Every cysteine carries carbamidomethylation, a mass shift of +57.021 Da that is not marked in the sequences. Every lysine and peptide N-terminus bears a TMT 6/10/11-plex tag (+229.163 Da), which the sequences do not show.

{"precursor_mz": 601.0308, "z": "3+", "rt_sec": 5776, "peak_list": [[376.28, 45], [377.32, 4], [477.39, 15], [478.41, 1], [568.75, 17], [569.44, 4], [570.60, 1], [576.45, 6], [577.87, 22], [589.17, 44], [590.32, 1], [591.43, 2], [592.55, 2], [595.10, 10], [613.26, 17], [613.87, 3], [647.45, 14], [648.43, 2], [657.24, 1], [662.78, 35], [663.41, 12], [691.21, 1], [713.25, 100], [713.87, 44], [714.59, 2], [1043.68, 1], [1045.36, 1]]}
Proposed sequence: GAPTTPLTSVAVTK - 0.90
Modified residues: only the fixed ones | Formula: C75[13C]8H143N17[15N]2O24 | Theoretical neutral mass: 1800.0762 Da | Precursor error: -3.1 ppm | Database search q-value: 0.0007 | From protein: aldehyde dehydrogenase (NAD(+)) (ALDH7A1, A0A671URL5) | Protein positions: 210-223 | Taxon: Sparus aurata | Neutral mass: 1800.071 Da
Ion assignments:
- y1, 376.28
- y2, 477.39
- y3, 576.45
- y4, 647.45
- b10++, 577.87
- b11++, 613.26
- b12++, 662.78
- b13++, 713.25
- b10-H2O++, 568.75
- precursor-H2O+++, 595.10
- y1 isotope, 377.32
- y2 isotope, 478.41
- y4 isotope, 648.43

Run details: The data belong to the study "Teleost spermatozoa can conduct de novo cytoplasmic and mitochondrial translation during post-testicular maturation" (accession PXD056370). The sample was obtained from Sparus aurata. The study asks whether gilthead seabream spermatozoa synthesise proteins during post-testicular maturation. Germ cells and spermatozoa at successive stages (testicular haploid germ cells, intratesticular, excurrent duct and ejaculated sperm) were compared by TMT quantitative proteomics, complemented by in vitro incubation, motility assays and polysome profiling. Digestion of the proteins employed trypsin. The technique used to fragment the peptides was CID. Low-resolution MS/MS; allow 0.5 m/z on fragment masses.